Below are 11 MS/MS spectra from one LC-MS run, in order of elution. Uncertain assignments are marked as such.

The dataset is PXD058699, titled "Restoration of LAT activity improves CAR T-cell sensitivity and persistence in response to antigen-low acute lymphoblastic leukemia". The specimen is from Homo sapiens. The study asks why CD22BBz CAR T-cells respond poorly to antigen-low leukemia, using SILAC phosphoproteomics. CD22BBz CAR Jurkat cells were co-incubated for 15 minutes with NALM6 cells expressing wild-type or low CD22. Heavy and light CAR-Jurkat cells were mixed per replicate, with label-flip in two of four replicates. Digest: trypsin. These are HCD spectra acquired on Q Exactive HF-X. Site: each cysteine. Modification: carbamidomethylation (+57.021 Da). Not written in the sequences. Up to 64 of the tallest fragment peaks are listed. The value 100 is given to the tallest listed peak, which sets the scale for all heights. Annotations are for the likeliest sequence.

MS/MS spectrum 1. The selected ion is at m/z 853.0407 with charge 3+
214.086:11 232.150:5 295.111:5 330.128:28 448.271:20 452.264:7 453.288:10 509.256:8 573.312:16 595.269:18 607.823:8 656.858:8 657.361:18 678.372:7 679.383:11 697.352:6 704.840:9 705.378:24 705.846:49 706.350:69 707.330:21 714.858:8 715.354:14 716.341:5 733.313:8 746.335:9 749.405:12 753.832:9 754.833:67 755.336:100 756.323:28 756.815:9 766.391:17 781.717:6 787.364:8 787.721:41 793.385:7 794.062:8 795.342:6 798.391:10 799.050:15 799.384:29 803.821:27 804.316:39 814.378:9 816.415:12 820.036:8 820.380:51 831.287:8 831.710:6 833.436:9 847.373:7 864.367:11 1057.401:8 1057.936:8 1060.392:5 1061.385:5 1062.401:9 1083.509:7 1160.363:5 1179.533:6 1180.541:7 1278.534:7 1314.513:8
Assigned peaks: 509.256 = y5, 705.378 = y7, 833.436 = y8, 573.312 = y11 2+, 706.350 = y13 2+, 798.391 = y15 2+, 295.111 = b2, 795.342 = b6, 816.415 = y8-NH3, 607.823 = y12-H3PO4 2+, 657.361 = y13-H3PO4 2+, 749.405 = y15-H3PO4 2+, 864.367 = b7-H3PO4, 1314.513 = b11-H3PO4, 820.380 = parent-H3PO4 3+, 831.710 = parent-CH4SO 3+, 847.373 = parent-NH3 3+
Top hit: FM[Oxidation]EQSRS[Phospho]PSVS[Phospho]PSKQPVSTSSK
P(correct): 80%
Other candidates: FM[Oxidation]EQS[Phospho]RSPSVS[Phospho]PSKQPVSTSSK, probability 5%; none of these, probability 15%
These differ only in where the modification sits.
From protein: Syndetin (VPS50, Q96JG6) | Precursor neutral mass: 2556.100 Da

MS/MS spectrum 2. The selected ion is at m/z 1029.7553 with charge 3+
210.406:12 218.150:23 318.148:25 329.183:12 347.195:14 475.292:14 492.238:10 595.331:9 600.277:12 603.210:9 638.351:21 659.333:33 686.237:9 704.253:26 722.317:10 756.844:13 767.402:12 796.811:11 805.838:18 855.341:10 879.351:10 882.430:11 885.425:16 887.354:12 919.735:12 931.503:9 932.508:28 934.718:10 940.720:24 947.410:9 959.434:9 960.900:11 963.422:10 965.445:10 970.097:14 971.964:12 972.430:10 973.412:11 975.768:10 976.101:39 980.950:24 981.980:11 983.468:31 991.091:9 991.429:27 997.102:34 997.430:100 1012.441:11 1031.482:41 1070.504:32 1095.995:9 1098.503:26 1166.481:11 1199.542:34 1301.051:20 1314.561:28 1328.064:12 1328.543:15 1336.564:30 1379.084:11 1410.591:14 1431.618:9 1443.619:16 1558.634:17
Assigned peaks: 218.150 = y2, 347.195 = y3, 475.292 = y4, 638.351 = y5, 767.402 = y6, 882.430 = y7, 983.468 = y8, 492.238 = y8 2+, 1098.503 = y9, 1199.542 = y10, 600.277 = y10 2+, 1314.561 = y11, 1443.619 = y12, 722.317 = y12 2+, 1558.634 = y13, 318.148 = b3, 659.333 = b7, 885.425 = b9, 1070.504 = b11, 887.354 = b16 2+, 329.183 = y3-H2O, 965.445 = y8-H2O, 1301.051 = y23-H3PO4 2+, 1336.564 = y24-H3PO4 2+, 595.331 = b7-CH4SO, 1431.618 = b14-H3PO4, 997.102 = parent-H3PO4 3+, 997.430 = parent-H3PO4 3+ M+1
Top hit: GLM[Oxidation]AGGRPEGQYS[Phospho]EDEDTDTDEYKEAK
P(correct): 99%
From protein: Chaperone Ric-8A (RIC8A, Q9NPQ8) | Precursor neutral mass: 3086.244 Da

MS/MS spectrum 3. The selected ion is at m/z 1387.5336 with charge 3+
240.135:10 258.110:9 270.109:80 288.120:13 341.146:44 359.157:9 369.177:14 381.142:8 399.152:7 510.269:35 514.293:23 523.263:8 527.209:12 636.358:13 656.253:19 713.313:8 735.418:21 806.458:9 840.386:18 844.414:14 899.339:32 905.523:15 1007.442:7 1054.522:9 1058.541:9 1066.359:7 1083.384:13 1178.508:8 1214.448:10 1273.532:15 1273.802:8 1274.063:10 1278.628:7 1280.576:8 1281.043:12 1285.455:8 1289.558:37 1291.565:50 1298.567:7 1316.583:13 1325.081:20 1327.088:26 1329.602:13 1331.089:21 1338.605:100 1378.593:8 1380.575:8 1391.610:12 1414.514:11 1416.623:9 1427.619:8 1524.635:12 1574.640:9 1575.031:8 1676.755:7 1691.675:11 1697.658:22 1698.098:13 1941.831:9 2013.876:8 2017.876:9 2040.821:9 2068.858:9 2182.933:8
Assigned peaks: 510.269 = y4, 840.386 = y7, 1054.522 = y9, 2013.876 = y17, 1007.442 = y17 2+, 1289.558 = y22 2+, 1325.081 = y23 2+, 270.109 = b3, 399.152 = b4, 527.209 = b5, 656.253 = b6, 899.339 = b8, 1281.043 = y22-NH3 2+, 381.142 = b4-H2O, 1083.384 = b10-H3PO4, 1414.514 = b13-H3PO4, 288.120 = ASE internal, 341.146 = QDP internal, 359.157 = QET internal, 369.177 = AEAP internal
Top hit: [Gln->pyro-Glu]-QASEQENEDS[Phospho]MAEAPESNHPEDQETMETISQDPEHK
P(correct): 90%
From protein: tRNA (adenine(58)-N(1))-methyltransferase non-catalytic subunit TRM6 (TRMT6, Q9UJA5) | Precursor neutral mass: 4159.579 Da

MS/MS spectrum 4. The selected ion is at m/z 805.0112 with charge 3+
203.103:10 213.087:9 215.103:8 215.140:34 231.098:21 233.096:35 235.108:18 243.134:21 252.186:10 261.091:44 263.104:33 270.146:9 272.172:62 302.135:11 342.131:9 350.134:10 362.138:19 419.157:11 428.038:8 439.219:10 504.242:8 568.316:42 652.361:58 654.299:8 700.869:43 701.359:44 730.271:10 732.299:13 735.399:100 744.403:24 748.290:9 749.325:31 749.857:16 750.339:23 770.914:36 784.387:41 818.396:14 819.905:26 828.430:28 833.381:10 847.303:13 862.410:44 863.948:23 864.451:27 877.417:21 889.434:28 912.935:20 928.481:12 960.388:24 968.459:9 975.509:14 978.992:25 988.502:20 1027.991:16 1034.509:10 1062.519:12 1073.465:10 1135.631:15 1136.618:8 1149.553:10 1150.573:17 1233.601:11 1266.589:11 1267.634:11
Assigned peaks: 272.172 = y2, 1233.601 = y10, 701.359 = y12 2+, 833.381 = y14 2+, 261.091 = b2, 362.138 = b3, 748.290 = b7, 1135.631 = y10-H3PO4, 568.316 = y10-H3PO4 2+, 652.361 = y12-H3PO4 2+, 784.387 = y14-H3PO4 2+, 819.905 = y15-H3PO4 2+, 877.417 = y16-H3PO4 2+, 912.935 = y17-H3PO4 2+, 1027.991 = y19-H3PO4 2+, 730.271 = b7-H2O, 233.096 = a2, 302.135 = TEA internal
Top hit: METEADAPS[Phospho]PAPS[Phospho]LGERLEPR
P(correct): 90%
From protein: Chromodomain-helicase-DNA-binding protein 3 (CHD3, Q12873) | Precursor neutral mass: 2412.012 Da

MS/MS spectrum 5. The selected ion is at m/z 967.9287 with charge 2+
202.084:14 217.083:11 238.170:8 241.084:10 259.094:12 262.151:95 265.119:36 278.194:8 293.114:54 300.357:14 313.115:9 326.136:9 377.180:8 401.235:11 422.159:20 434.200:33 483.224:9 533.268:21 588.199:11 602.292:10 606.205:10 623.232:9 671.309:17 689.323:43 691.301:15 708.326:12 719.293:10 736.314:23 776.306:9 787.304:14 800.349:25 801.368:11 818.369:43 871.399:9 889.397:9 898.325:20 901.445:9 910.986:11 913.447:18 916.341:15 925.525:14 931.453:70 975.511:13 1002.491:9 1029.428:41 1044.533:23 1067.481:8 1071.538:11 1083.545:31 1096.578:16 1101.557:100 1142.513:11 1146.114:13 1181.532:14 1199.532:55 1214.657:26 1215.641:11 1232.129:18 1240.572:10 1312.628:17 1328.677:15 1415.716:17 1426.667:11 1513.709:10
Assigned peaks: 262.151 = y2, 377.180 = y3, 434.200 = y4, 533.268 = y5, 787.304 = y7, 916.341 = y8, 1029.428 = y9, 1142.513 = y10, 1199.532 = y11, 1312.628 = y12, 1426.667 = y13, 1513.709 = y14, 293.114 = b2, 422.159 = b3, 623.232 = b5, 736.314 = b6, 602.292 = y6-H3PO4, 689.323 = y7-H3PO4, 818.369 = y8-H3PO4, 898.325 = y8-H2O, 931.453 = y9-H3PO4, 1044.533 = y10-H3PO4, 1101.557 = y11-H3PO4, 1181.532 = y11-H2O, 1214.657 = y12-H3PO4, 1328.677 = y13-H3PO4, 1415.716 = y14-H3PO4, 606.205 = b5-NH3, 719.293 = b6-NH3, 776.306 = b7-NH3, 889.397 = b8-NH3, 1002.491 = b9-NH3, 265.119 = a2, 708.326 = a6, 202.084 = SN internal, 217.083 = ES internal, 241.084 = EE-H2O internal, 259.094 = EE internal
Top hit: YEESNLGLLESS[Phospho]VGDSR
P(correct): 95%
From protein: Actin-histidine N-methyltransferase (SETD3, Q86TU7) | Precursor neutral mass: 1933.843 Da

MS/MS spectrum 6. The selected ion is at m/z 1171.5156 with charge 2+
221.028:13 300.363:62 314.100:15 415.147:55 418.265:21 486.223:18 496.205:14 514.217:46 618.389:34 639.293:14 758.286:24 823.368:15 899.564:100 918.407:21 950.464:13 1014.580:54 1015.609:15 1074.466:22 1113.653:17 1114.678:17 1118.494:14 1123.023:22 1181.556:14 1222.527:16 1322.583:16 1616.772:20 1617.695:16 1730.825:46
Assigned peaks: 418.265 = y4, 618.389 = y6, 899.564 = y9, 1014.580 = y10, 1113.653 = y11, 1730.825 = y16, 314.100 = b3-H3PO4, 415.147 = b4-H3PO4, 514.217 = b5-H3PO4, 758.286 = b7-H3PO4
Top hit: DS[Phospho]ETVDEDEEVDPALTVGTIK
P(correct): 60%
Other candidates: DSET[Phospho]VDEDEEVDPALTVGTIK, probability 30%
These differ only in where the modification sits.
From protein: Protein RRP5 homolog (PDCD11, Q14690) | Precursor neutral mass: 2341.017 Da

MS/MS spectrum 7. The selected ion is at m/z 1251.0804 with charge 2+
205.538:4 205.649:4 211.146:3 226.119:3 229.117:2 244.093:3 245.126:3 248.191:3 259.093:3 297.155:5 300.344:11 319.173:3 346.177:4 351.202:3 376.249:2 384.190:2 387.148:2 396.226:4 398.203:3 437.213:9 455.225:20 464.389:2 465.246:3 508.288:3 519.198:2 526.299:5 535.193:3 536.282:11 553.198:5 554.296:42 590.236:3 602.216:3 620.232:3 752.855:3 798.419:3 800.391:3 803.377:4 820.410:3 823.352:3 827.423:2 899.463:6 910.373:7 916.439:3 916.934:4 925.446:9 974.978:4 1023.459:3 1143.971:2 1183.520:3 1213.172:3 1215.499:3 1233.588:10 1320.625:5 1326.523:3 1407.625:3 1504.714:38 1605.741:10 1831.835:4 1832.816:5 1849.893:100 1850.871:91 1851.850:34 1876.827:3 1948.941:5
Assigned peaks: 319.173 = y3, 823.352 = y7, 910.373 = y8, 1023.459 = y9, 1233.588 = y11, 1320.625 = y12, 1504.714 = y14, 752.855 = y14 2+, 1605.741 = y15, 803.377 = y15 2+, 1849.893 = y17, 925.446 = y17 2+, 1948.941 = y18, 974.978 = y18 2+, 553.198 = b6, 245.126 = y2-NH3, 1831.835 = y17-H2O, 1832.816 = y17-NH3, 916.439 = y17-H2O 2+, 916.934 = y17-NH3 2+, 226.119 = b3-H3PO4, 297.155 = b4-H3PO4, 384.190 = b5-H3PO4, 455.225 = b6-H3PO4, 535.193 = b6-H2O, 554.296 = b7-H3PO4, 798.419 = b9-H3PO4, 899.463 = b10-H3PO4, 211.146 = PL internal, 346.177 = PFT internal
Top hit: GVS[Phospho]ASAVPFTPSSPLLSCSQEGSR
P(correct): 55%
Other candidates: GVSAS[Phospho]AVPFTPSSPLLSCSQEGSR, probability 45%
These differ only in where the modification sits.
From protein: ARF GTPase-activating protein GIT1 (GIT1, Q9Y2X7) | Precursor neutral mass: 2500.146 Da

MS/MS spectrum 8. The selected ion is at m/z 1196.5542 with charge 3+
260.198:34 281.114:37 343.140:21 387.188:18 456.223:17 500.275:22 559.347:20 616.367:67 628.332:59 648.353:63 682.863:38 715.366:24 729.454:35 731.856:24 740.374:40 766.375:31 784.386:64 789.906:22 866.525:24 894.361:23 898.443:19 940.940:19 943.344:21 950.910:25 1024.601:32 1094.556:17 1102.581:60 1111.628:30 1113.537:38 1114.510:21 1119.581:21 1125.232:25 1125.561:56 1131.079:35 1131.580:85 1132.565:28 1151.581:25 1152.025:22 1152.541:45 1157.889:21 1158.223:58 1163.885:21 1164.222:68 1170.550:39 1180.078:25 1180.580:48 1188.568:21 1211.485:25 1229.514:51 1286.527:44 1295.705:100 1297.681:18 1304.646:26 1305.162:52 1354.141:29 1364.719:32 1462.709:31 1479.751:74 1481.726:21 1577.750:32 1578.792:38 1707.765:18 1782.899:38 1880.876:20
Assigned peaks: 260.198 = y2, 559.347 = y5, 616.367 = y6, 729.454 = y7, 866.525 = y8, 1024.601 = y10, 1111.628 = y11, 1295.705 = y13, 648.353 = y13 2+, 1462.709 = y14, 731.856 = y14 2+, 1577.750 = y15, 1880.876 = y18, 940.940 = y18 2+, 1151.581 = y22 2+, 1180.078 = y23 2+, 387.188 = b3, 500.275 = b4, 628.332 = b6, 715.366 = b7, 1229.514 = b11, 1286.527 = b12, 1707.765 = b16, 1364.719 = y14-H3PO4, 682.863 = y14-H3PO4 2+, 1479.751 = y15-H3PO4, 740.374 = y15-H3PO4 2+, 789.906 = y16-H3PO4 2+, 1782.899 = y18-H3PO4, 1102.581 = y22-H3PO4 2+, 1131.079 = y23-H3PO4 2+, 1304.646 = y26-H3PO4 2+, 784.386 = b8-H3PO4, 1211.485 = b11-H2O, 1188.568 = b12-H3PO4, 1163.885 = parent-H3PO4 3+, 1131.580 = y23-H3PO4 2+ M+1, 1164.222 = parent-H3PO4 3+ M+1, 1180.580 = y23 2+ M+1
Top hit: KEELGASS[Phospho]PSYGPPNLGFVDS[Phospho]PSSGTHLGGLELK
P(correct): 95%
From protein: Histone-lysine N-methyltransferase 2D (KMT2D, O14686) | Precursor neutral mass: 3586.641 Da

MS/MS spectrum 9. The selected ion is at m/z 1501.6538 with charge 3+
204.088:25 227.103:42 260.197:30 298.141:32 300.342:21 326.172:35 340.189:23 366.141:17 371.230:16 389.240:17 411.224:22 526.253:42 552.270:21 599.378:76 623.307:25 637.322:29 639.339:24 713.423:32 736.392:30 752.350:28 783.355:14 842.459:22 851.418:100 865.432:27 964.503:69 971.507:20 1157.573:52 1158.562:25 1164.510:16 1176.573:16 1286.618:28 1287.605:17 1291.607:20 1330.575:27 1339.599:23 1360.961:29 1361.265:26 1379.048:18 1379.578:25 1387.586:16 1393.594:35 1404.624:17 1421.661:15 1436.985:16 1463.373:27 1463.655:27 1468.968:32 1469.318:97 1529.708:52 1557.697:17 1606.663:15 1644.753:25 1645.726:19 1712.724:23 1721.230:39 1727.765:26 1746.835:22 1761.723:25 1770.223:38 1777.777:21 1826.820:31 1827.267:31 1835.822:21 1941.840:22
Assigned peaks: 260.197 = y2, 389.240 = y3, 599.378 = y5, 713.423 = y6, 842.459 = y7, 971.507 = y8, 1157.573 = y10, 1286.618 = y11, 1529.708 = y13, 1644.753 = y14, 1379.048 = y24 2+, 1606.663 = y28 2+, 1770.223 = y31 2+, 326.172 = b3, 552.270 = b5, 623.307 = b6, 736.392 = b7, 851.418 = b8, 964.503 = b9, 1176.573 = b11, 1291.607 = b12, 1746.835 = b16, 1339.599 = b25 2+, 371.230 = y3-H2O, 1727.765 = y15-H3PO4, 1164.510 = y21-H3PO4 2+, 1387.586 = y25-H3PO4 2+, 1557.697 = y28-H3PO4 2+, 1721.230 = y31-H3PO4 2+, 1761.723 = y31-NH3 2+, 1777.777 = y32-H3PO4 2+, 1158.562 = b11-H2O, 227.103 = PE internal, 298.141 = PEA internal, 340.189 = PLE internal, 411.224 = PEAL internal, 526.253 = PEALD internal, 637.322 = PEPEAL internal, 639.339 = PEALDL internal
Top hit: VPEPEALDLPDDLNLDSEDKNGGEDT[Phospho]DNEEGEEENPLEIK
P(correct): 65%
Other candidates: VPEPEALDLPDDLNLDS[Phospho]EDKNGGEDTDNEEGEEENPLEIK, probability 30%
These differ only in where the modification sits.
From protein: Midasin (MDN1, Q9NU22) | Precursor neutral mass: 4501.940 Da

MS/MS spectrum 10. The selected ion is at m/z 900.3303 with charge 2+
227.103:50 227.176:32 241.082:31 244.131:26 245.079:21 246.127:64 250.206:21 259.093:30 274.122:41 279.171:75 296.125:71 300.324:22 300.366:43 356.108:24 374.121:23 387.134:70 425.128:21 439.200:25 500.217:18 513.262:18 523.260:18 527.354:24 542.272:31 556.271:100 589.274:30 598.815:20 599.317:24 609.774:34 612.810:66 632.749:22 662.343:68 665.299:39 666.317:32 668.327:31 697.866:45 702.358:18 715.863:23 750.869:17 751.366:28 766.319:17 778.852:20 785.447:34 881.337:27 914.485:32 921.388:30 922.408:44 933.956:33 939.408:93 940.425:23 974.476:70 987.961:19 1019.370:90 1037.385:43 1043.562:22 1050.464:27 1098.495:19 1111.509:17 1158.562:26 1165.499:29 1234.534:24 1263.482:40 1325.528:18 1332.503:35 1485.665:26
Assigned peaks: 279.171 = y2, 439.200 = y3, 665.299 = y5, 227.176 = b2, 881.337 = b7, 668.327 = b6-H3PO4, 1037.385 = b9-H3PO4, 1263.482 = b11-H3PO4
Top hit: ILENS[Phospho]EDSS[Phospho]PECLF
P(correct): 55%
Other candidates: ILENS[Phospho]EDS[Phospho]SPECLF, probability 25%; ILENSEDS[Phospho]S[Phospho]PECLF, probability 10%
These differ only in where the modification sits.
From protein: Lymphoid-specific helicase (HELLS, Q9NRZ9) | Precursor neutral mass: 1798.646 Da

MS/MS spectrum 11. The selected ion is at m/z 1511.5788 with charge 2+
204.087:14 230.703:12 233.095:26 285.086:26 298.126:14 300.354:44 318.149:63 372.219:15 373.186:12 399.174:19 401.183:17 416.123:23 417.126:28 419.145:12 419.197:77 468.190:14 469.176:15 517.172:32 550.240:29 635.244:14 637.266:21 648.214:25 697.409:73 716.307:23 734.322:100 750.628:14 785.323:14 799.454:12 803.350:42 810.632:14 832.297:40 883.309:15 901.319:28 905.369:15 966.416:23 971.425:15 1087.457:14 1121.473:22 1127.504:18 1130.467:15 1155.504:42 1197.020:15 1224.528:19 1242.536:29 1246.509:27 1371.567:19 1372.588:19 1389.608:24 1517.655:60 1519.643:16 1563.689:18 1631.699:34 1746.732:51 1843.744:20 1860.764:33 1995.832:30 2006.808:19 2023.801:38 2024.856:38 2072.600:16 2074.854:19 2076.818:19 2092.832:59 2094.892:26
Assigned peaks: 285.086 = y2, 416.123 = y3, 517.172 = y4, 648.214 = y5, 832.297 = y7, 417.126 = b4, 905.369 = b9, 1155.504 = b11, 1242.536 = b12, 1389.608 = b13, 1517.655 = b14, 1631.699 = b15, 1746.732 = b16, 1860.764 = b17, 318.149 = y3-H3PO4, 419.197 = y4-H3PO4, 550.240 = y5-H3PO4, 637.266 = y6-H3PO4, 734.322 = y7-H3PO4, 901.319 = y8-H3PO4, 1224.528 = b12-H2O, 1372.588 = b13-NH3, 1843.744 = b17-NH3, 2006.808 = b18-NH3, 2092.832 = b19-H3PO4, 1127.504 = a11, 233.095 = MT internal
Top hit: DDGELGGNFLHSFQNDNYS[Phospho]PSMTMS[Phospho]V
P(correct): 95%
From protein: Single-stranded DNA-binding protein 3 (SSBP3, Q9BWW4) | Precursor neutral mass: 3021.143 Da